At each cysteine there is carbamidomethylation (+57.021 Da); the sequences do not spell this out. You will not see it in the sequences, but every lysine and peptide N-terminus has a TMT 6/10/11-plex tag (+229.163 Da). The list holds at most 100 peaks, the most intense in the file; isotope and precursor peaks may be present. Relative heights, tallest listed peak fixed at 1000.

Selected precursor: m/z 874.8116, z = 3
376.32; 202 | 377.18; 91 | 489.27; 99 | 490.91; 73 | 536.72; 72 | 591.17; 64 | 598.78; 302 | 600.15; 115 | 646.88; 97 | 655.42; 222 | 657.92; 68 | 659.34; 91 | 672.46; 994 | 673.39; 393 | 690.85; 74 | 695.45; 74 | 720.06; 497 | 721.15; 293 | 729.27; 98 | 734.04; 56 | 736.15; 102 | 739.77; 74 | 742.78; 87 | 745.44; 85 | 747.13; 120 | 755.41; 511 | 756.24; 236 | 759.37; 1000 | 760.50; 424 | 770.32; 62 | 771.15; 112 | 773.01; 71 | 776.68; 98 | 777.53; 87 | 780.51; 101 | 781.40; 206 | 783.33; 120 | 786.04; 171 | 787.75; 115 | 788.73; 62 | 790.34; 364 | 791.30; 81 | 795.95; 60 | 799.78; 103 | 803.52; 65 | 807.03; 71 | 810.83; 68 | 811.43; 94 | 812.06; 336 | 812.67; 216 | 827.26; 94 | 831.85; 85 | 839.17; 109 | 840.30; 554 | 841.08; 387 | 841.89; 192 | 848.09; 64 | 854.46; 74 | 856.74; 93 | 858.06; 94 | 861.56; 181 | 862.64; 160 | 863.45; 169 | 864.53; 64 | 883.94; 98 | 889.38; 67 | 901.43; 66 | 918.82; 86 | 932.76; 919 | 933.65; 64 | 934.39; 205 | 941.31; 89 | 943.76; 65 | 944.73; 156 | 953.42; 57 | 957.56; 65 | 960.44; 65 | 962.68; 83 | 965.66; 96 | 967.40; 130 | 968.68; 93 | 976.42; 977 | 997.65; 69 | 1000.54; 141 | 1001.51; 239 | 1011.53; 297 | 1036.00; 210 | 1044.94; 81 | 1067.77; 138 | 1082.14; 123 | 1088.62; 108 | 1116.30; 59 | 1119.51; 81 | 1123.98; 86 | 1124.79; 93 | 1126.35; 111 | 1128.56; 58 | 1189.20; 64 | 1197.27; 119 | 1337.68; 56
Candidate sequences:
#1 DVEYFQNALEALGAISPQAK (prob. 90%)
Calculated mass: 2621.4107 Da
Precursor error: +0.9 ppm
Share of listed intensity explained: 45%
Bonds covered: 9 of 19
Taxon: Paratrimastix pyriformis
Stretches of unproven order: D1-Q6, N7-E10, A14-I15, P17-Q18
Peak annotations: y1 at 376.32 | y4 at 672.46 | y5 at 759.37 | y7 at 943.76 | y8 at 1000.54 | b6 at 1011.53 | b10(2+) at 720.06 | b11(2+) at 755.41 | b12(2+) at 812.06 | b13(2+) at 840.30 | b15(2+) at 932.76 | b16(2+) at 976.42 | b18(2+) at 1088.62 | y6-H2O at 854.46 | y4-NH3 or b9(2+) at 655.42 | y4 isotope at 673.39 | y5 isotope at 760.50

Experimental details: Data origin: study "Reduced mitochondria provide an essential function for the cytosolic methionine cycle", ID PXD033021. The sample under study is from Paratrimastix pyriformis. Experimental condition: material: cells; tmt channels: differential centrifugation subcellular fractions (LOPIT). Enzymatic digestion was performed using trypsin. Peptides were fragmented with CID and the spectra were recorded on Orbitrap Fusion. Fragment tolerance: 0.5 m/z.